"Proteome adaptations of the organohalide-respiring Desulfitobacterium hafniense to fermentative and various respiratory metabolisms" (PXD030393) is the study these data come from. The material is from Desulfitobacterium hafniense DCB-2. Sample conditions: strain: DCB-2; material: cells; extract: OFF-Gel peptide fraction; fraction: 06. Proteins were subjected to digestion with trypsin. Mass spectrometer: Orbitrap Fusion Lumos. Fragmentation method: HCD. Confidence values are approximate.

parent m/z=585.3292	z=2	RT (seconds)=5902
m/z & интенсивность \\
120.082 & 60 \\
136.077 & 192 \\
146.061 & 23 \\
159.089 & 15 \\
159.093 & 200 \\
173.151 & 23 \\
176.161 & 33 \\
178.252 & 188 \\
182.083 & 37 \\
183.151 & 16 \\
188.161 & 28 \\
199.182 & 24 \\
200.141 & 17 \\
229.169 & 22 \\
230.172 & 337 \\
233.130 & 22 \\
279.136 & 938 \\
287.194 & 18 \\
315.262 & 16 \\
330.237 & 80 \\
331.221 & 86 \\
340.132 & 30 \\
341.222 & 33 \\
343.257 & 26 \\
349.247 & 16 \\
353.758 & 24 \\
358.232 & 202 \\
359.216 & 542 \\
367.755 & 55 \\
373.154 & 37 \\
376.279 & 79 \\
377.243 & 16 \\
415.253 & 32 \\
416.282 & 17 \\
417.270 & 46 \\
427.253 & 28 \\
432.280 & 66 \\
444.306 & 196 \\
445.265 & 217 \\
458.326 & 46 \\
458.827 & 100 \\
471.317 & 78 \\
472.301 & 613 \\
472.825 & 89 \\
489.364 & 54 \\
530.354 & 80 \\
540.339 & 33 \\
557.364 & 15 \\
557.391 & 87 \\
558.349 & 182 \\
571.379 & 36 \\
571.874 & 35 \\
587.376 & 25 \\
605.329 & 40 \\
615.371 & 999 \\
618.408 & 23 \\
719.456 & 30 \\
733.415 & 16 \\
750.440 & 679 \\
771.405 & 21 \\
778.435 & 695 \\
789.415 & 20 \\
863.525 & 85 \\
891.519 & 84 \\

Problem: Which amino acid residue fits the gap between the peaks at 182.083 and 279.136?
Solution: Peak-to-peak difference 97.053; matches proline (P), residue mass 97.053.

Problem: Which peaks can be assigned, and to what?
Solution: 136.077 is imm. Y | 182.083 is y1 | 230.172 is tag ion | 279.136 is y2 | 330.237 is a1 | 358.232 is b1 | 417.270 is a2 | 427.253 is b2-H2O | 445.265 is b2 | 530.354 is a3 | 540.339 is b3-H2O | 558.349 is b3 | 587.376 is a4 | 615.371 is b4 | 750.440 is a5 | 778.435 is b5 | 863.525 is a6 | 891.519 is b6

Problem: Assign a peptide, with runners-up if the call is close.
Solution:
1) (+229.16)-QSLGYIPY: 99%